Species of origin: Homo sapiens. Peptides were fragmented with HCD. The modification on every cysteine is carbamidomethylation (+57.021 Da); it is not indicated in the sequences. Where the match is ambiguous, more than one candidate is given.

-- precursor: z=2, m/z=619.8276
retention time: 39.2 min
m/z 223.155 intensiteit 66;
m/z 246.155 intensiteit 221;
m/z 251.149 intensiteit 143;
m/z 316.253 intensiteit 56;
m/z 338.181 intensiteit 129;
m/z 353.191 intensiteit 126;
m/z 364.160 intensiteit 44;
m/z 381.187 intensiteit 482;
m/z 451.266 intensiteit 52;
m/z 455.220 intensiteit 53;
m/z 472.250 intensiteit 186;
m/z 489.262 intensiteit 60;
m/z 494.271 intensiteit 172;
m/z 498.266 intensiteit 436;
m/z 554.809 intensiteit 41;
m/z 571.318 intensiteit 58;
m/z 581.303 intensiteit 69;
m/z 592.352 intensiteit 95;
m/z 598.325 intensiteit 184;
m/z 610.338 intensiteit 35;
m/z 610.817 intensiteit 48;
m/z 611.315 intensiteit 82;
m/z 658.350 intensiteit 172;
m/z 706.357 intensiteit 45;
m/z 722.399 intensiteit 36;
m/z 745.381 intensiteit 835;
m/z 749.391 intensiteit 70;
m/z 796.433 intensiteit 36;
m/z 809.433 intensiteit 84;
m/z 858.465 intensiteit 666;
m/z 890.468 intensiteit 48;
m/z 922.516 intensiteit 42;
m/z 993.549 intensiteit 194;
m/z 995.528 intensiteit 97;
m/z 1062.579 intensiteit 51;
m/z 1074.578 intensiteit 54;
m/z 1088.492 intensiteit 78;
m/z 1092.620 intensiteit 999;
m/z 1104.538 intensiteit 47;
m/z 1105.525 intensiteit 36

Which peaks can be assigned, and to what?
{"y2": 246.155, "y4": 472.250, "y5": 571.318, "y6": 658.350, "y7": 745.381, "y8": 858.465, "y9": 995.528, "y9^2+": 498.266, "y10^2+": 554.809, "b3": 381.187, "b4": 494.271, "b5": 581.303, "y4-NH3": 455.220, "y9-H2O^2+": 489.262, "b7-H2O": 749.391, "a3": 353.191, "parent-H2O^2+": 610.817, "parent-NH3^2+": 611.315, "internal LH-CO": 223.155, "internal LH": 251.149, "internal HLS": 338.181, "internal LHLS": 451.266}

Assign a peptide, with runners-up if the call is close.
(+43.01)-SLHLSSVPEAR
Match confidence: 99%

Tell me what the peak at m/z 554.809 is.
The peak at m/z 554.809 is the ion y10^2+, which here means the last 10 residues (LHLSSVPEAR), charge 2+.

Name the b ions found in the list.
b3, b4 and b5.

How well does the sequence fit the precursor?
From the calculated m/z, 619.8280, an error of -0.7 ppm follows.

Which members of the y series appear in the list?
y2, y4, y5, y6, y7, y8, y9 and y10.